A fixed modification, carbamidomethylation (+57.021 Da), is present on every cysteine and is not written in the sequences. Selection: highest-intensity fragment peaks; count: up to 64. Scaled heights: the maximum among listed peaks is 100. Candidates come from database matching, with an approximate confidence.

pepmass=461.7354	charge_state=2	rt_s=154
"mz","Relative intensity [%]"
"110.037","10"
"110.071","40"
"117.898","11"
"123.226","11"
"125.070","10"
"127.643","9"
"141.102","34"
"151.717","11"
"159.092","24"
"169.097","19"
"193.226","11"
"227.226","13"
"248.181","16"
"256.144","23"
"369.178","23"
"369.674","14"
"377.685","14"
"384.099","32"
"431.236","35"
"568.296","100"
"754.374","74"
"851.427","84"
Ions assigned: 431.236 [y3 +QQR], 568.296 [y4 +H], 754.374 [y5 +W], 851.427 [y6 +P], 169.097 [b2 +AP], 369.178 [y5-NH3^2], 141.102 [a2], 110.071 [immonium H], 159.092 [immonium W]
Leading candidate: APWHQQR
How sure: 99%
Mods: none
Chemical formula: C41H59N15O10
Calculated mass: 921.4569 Da
Mass error: -0.7 ppm
Cleavages seen: 4 of 6
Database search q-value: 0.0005
Order taken from the database: Q5-R7

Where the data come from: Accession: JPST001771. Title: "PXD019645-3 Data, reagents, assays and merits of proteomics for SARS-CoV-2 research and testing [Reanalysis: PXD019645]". The sample: material: cells. The proteins had been digested by trypsin. For these measurements the instrument was Orbitrap Fusion Lumos.